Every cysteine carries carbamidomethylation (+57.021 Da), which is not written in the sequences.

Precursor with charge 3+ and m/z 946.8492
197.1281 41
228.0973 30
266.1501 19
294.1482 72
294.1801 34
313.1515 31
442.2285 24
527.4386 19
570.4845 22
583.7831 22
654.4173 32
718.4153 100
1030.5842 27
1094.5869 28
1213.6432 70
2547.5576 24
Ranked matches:
#1 ASSPVPLPPVTHLDLTPSPDVPLTIM[+15.9949]K (0.60)
Peak identities: int(PV) 197.1281 | b3-H2O 228.0973 | y2 294.1482 | int(PVP) 294.1801 | b5 442.2285 | y6-CH4SO 654.4173 | y6 718.4153 | y11 1213.6432

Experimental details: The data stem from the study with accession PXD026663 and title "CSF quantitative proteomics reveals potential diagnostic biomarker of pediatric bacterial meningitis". Species: Homo sapiens. The protease here was trypsin. The instrument in this experiment was Q Exactive. Note that fragments of known charge are reported as if singly charged.